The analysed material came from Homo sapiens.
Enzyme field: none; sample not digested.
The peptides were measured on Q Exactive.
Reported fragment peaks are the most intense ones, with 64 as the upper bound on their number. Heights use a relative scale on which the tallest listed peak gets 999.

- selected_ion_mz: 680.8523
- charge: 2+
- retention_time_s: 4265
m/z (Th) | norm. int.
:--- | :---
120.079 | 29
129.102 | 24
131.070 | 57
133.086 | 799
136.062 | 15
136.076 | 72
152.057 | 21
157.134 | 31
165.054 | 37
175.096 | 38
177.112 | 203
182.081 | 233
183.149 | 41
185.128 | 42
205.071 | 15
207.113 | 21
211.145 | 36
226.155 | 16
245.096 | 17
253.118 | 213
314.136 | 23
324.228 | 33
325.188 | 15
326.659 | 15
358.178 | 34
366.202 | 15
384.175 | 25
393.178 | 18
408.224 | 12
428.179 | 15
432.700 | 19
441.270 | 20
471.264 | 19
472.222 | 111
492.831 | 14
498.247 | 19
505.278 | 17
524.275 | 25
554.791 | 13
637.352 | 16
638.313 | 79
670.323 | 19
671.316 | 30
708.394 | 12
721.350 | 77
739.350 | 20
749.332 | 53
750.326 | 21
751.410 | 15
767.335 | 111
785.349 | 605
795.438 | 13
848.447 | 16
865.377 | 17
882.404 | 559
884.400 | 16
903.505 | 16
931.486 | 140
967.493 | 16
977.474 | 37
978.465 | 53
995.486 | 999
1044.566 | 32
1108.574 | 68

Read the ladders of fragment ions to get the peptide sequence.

The precursor at m/z 680.8523, charge 2+, has a neutral mass of 1359.690 Da.

Reading the y ions from the C-terminus, with water plus a proton (19.018) as the start:
y1 182.081: +163.063 = Y
y2 253.118: +71.037 = A
y3 366.202: +113.084 = L/I
The whole peptide (MH+) lies 994.50 above the last y ion, matching a gap that this step does not resolve

b ladder, starting at 1.007 for a proton, read from the N-terminus:
b2 245.096: +244.089 = a gap that fits D + E, or M(+15.99) + P (order open)
b3 358.178: +113.082 = L/I
b4 472.222: +114.044 = N
b6 670.323: +198.101 = a gap that fits P + T (order open)
b7 785.349: +115.026 = D
b8 882.404: +97.055 = P
b9 995.486: +113.082 = L/I
b10 1108.574: +113.088 = L/I
Remaining mass between the last b ion and MH+ - H2O: 234.11 = a gap that fits A + Y, or F + S, or H + P (order open)

So far the sequence reads [gap 244.089]LN[gap 198.101]DPLLAY, with masses in place of the unread parts. L stands for leucine or isoleucine, which have the same mass.

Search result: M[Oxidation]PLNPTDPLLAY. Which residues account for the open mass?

244.089 Da is M[Oxidation]P, whose residues add up to 244.088.
198.101 Da is PT, whose residues add up to 198.100.
Calculated mass 1359.674 Da; observed 1359.690 Da.

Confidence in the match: 0.98
Fragment annotation:
182.081 → y1
253.118 → y2
366.202 → y3
245.096 → b2
358.178 → b3
472.222 → b4
670.323 → b6
785.349 → b7
882.404 → b8
995.486 → b9
1108.574 → b10
408.224 → b4-CH4SO
505.278 → b5-CH4SO
721.350 → b7-CH4SO
767.335 → b7-H2O
865.377 → b8-NH3
931.486 → b9-CH4SO
977.474 → b9-H2O
978.465 → b9-NH3
1044.566 → b10-CH4SO
967.493 → a9
157.134 → int LA-CO
183.149 → int PL-CO
185.128 → int LA
211.145 → int PL
314.136 → int PTD
324.228 → int PLL
325.188 → int PLN
428.179 → int NPTD
524.275 → int PTDPL
637.352 → int PTDPLL
638.313 → int PLNPTD
136.076 → immonium Y